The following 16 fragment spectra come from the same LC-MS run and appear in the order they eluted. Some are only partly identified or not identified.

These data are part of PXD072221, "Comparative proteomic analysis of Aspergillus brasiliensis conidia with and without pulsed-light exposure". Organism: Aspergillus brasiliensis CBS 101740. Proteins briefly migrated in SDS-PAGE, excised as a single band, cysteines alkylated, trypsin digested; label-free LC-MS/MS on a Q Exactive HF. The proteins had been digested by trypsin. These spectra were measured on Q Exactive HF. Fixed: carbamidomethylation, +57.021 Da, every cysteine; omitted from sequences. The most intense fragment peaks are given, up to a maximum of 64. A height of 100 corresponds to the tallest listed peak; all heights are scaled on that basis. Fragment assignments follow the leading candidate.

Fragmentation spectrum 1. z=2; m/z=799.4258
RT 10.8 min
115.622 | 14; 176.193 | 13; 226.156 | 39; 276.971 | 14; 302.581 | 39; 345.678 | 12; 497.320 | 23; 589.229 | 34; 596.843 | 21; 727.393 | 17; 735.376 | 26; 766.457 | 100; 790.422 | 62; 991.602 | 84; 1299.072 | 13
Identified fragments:
y7: 766.457
y9: 991.602
prec-H2O 2+: 790.422
y2-H2O: 226.156
b8-H2O: 589.229
y4: 497.320
y12 2+: 596.843
y15 2+: 727.393
Top hit: GSGGFGGSPKPTAPRPK 0.90
Bond coverage: 5 of 16 | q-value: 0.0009

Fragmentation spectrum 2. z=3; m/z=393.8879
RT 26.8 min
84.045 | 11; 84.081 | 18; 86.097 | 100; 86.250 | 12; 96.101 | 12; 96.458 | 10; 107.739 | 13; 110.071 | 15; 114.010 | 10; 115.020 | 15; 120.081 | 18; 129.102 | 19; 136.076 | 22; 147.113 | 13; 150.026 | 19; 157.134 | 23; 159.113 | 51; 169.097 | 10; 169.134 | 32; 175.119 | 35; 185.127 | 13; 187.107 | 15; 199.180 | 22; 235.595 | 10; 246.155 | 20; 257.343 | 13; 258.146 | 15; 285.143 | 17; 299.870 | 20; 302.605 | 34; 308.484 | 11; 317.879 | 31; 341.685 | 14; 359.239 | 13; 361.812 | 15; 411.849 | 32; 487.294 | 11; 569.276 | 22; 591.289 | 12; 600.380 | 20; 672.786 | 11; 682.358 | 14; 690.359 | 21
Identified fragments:
L/I immonium: 86.097
y1: 175.119
y5: 569.276
y2: 246.155
y5 2+: 285.143
H immonium: 110.071
y6: 682.358
y6 2+: 341.685
E-H2O immonium: 84.045
Top hit: EAALLIAHDAR 0.90
Bond coverage: 4 of 10 | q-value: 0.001

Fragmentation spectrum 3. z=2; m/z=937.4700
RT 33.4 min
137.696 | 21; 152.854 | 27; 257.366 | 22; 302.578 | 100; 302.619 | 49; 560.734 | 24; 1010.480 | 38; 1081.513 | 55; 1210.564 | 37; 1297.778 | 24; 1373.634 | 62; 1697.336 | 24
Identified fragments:
y12: 1373.634
y10: 1081.513
y9: 1010.480
y11: 1210.564
Top hit: TLASKYEAYDAATSVQR 0.90
Bond coverage: 4 of 16 | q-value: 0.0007

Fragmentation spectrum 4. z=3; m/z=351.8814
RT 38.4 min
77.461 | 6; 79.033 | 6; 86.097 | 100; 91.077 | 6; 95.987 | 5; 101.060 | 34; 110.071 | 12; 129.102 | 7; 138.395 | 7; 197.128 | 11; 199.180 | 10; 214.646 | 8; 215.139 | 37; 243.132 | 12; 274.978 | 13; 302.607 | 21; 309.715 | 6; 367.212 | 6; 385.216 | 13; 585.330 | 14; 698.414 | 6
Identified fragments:
L/I immonium: 86.097
a2: 215.139
y5: 585.330
y3: 385.216
H immonium: 110.071
b2: 243.132
y1-H2O: 129.102
y3-H2O: 367.212
y6: 698.414
Top hit: LEILSIHTK 0.99
Bond coverage: 4 of 8 | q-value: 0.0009

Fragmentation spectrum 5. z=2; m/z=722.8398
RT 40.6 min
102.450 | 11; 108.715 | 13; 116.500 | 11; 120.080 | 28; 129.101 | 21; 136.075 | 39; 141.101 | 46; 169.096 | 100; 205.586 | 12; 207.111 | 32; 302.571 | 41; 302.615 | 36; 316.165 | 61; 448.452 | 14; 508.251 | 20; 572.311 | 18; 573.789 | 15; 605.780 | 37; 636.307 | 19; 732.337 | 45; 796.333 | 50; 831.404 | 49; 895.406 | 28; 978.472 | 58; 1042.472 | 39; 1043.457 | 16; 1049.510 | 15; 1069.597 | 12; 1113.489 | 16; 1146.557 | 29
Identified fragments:
PAF internal: 316.165
y8-CH4SO: 978.472
y6: 796.333
y7-CH4SO: 831.404
y6-CH4SO: 732.337
Y immonium: 136.075
y8: 1042.472
y10 2+: 605.780
a2: 207.111
y10-CH4SO: 1146.557
y7: 895.406
F immonium: 120.080
y4: 508.251
y5: 636.307
y5-CH4SO: 572.311
y9-CH4SO: 1049.510
Top hit: YAPAFVCQSVM(ox)R 0.99
Bond coverage: 6 of 11 | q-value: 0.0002

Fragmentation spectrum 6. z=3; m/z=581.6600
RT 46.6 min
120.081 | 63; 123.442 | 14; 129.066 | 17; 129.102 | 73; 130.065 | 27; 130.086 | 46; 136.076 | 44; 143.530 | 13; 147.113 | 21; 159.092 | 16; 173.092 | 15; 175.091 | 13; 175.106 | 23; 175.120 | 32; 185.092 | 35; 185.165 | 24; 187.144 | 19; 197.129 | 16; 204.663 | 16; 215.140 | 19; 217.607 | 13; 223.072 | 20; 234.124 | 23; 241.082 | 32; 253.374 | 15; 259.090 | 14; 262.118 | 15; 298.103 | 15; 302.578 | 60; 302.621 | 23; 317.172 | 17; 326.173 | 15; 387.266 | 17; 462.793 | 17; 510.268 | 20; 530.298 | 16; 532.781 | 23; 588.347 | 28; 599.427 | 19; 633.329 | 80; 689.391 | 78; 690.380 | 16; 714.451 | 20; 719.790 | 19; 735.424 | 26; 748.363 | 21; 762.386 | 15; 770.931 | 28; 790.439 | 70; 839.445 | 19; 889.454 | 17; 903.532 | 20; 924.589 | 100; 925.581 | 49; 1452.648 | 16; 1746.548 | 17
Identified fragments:
y8: 924.589
b2-H2O: 185.092
y1: 175.120
y15 2+: 770.931
y14 2+: 735.424
a2: 175.106
y6: 714.451
y5: 599.427
y8 2+: 462.793
y3: 387.266
PID internal: 326.173
Top hit: TTAGSTDGKPIDLVIVR 0.90
Bond coverage: 7 of 16 | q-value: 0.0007

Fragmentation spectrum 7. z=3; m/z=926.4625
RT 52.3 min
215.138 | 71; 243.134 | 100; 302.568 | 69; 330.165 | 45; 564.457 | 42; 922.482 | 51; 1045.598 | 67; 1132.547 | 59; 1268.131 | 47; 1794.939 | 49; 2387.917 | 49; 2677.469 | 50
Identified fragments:
b2: 243.134
a2: 215.138
y9: 1045.598
y20 2+: 1132.547
y16 2+: 922.482
y23 2+: 1268.131
b3: 330.165
Top hit: IESALSDAM(ox)AQLEIEDSTPEDLKKK 0.60; else something unlisted 0.40

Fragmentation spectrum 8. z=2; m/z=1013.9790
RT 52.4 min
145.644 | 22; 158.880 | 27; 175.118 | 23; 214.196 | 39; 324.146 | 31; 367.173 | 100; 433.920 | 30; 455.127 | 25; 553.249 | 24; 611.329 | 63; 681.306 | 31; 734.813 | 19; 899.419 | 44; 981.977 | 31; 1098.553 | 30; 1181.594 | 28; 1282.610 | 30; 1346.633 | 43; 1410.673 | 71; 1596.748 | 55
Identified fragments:
b3: 367.173
y5: 611.329
y15 2+: 899.419
y12: 1346.633
prec-CH4SO 2+: 981.977
HW internal: 324.146
b5: 681.306
y10: 1098.553
y11-CH4SO: 1181.594
b4: 553.249
y1: 175.118
Top hit: TQHWQTM(ox)TTAVDAAFFR 0.90
Bond coverage: 7 of 16 | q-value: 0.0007

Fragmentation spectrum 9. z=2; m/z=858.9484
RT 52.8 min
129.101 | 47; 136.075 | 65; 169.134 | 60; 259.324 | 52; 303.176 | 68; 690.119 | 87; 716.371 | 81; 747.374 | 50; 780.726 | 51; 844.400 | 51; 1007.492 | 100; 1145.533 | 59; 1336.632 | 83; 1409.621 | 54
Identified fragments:
y8: 1007.492
y11: 1336.632
y6: 716.371
y2: 303.176
Y immonium: 136.075
Top hit: AIPVSELYQGQDIQR 0.90
Bond coverage: 4 of 14 | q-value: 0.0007

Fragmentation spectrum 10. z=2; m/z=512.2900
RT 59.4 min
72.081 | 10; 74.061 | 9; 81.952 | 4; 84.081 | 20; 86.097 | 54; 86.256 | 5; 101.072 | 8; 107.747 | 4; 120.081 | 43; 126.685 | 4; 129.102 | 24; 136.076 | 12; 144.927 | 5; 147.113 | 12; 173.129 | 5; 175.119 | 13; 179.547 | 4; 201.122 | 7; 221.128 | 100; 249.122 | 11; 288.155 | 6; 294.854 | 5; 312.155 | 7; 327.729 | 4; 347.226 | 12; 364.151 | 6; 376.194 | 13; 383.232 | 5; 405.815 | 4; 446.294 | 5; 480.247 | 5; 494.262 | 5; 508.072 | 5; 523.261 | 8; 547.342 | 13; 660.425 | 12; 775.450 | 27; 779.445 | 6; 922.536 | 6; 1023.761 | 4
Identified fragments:
a2: 221.128
L/I immonium: 86.097
F immonium: 120.081
y7: 775.450
y1-H2O: 129.102
K-NH3 immonium: 84.081
y5: 547.342
y1: 147.113
y6: 660.425
y3: 347.226
b2: 249.122
V immonium: 72.081
a1: 74.061
TV internal: 201.122
b3: 364.151
TVS internal: 288.155
y4: 446.294
TV-CO internal: 173.129
Top hit: TFDITVSLK 0.99
Bond coverage: 6 of 8 | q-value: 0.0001

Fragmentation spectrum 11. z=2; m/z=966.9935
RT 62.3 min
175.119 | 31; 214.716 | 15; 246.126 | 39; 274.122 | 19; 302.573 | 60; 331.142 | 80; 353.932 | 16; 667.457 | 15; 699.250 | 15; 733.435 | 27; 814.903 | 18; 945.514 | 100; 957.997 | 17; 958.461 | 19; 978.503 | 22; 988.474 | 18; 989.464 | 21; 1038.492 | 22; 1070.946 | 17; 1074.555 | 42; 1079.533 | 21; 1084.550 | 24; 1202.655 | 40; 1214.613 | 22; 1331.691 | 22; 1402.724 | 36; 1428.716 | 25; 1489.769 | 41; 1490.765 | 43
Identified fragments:
y8: 945.514
b3: 331.142
y13 13C: 1490.765
y9: 1074.555
y13: 1489.769
y10: 1202.655
a2: 246.126
y12: 1402.724
y1: 175.119
y6: 733.435
y11: 1331.691
b2: 274.122
b9: 988.474
prec-H2O 2+: 957.997
Top hit: CIGLSAEKEPDIFNAIR 0.99
Bond coverage: 10 of 16 | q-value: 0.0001

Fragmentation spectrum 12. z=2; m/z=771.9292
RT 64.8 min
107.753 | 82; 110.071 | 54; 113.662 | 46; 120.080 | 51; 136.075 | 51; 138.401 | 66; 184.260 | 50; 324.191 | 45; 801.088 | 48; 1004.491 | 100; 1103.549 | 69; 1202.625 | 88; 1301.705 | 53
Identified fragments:
y9: 1004.491
y11: 1202.625
y10: 1103.549
y12: 1301.705
b3-NH3: 324.191
Top hit: QLVVVNELSTDIGR 0.90
Bond coverage: 4 of 13 | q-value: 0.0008

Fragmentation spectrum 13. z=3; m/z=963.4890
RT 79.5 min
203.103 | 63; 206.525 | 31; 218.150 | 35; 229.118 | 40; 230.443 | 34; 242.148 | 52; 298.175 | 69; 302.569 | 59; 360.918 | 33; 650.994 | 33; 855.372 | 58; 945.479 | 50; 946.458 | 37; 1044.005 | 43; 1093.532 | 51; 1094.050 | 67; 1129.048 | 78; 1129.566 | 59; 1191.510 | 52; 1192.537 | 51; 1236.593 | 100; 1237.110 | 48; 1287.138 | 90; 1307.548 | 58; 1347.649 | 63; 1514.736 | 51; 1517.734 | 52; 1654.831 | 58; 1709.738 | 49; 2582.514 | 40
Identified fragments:
y24 2+: 1236.593
y25 2+: 1287.138
y22 2+: 1129.048
b3-H2O: 298.175
y13: 1347.649
b2: 203.103
y16: 1654.831
AVA internal: 242.148
y15: 1517.734
y21 2+: 1093.532
y20 2+: 1044.005
Top hit: TTITSQAVADFVHAVGNTGEAFVDRPGK 0.90
Bond coverage: 9 of 27 | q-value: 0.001

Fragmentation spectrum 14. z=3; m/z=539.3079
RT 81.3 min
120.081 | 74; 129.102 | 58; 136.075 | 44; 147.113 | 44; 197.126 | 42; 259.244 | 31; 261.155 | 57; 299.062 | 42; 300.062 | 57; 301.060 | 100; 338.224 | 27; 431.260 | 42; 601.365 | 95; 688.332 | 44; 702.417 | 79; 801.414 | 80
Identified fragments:
y7: 601.365
b7: 801.414
y8: 702.417
y1-H2O: 129.102
y3: 261.155
b6: 688.332
y1: 147.113
y5: 431.260
Top hit: KMDIAELLTGLAVGGK 0.90
Bond coverage: 7 of 15 | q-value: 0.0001

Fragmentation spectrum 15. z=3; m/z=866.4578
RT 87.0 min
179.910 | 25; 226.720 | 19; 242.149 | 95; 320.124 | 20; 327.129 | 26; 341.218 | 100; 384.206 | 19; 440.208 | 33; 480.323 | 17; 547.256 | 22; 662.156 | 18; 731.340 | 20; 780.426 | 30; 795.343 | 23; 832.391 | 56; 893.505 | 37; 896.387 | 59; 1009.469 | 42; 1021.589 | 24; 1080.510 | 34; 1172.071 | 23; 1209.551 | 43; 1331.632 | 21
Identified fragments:
b3: 341.218
b2: 242.149
y7: 896.387
y7-CH4SO: 832.391
y10: 1209.551
y8: 1009.469
b8: 893.505
y9: 1080.510
b7: 780.426
PDN internal: 327.129
y6: 795.343
y4: 547.256
y6-CH4SO: 731.340
Top hit: LQVLPDNIPVLSVEALTTM(ox)GWER 0.90
Bond coverage: 10 of 22 | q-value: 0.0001

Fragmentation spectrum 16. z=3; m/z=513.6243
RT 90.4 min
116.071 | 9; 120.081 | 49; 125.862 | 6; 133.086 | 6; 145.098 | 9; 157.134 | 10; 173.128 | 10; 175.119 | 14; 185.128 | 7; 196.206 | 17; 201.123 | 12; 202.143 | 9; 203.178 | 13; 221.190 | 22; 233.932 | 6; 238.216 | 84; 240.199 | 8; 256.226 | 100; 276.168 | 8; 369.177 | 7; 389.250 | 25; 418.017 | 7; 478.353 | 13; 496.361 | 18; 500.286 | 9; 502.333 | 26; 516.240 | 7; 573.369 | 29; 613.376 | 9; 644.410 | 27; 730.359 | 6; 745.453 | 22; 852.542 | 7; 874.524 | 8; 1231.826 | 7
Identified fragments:
F immonium: 120.081
y5: 573.369
y6: 644.410
y4: 502.333
y3: 389.250
y7: 745.453
y1: 175.119
b2: 201.123
a2: 173.128
y8-H2O: 874.524
y2: 276.168
Top hit: ISLADFFTAALLTR 0.99
Bond coverage: 8 of 13 | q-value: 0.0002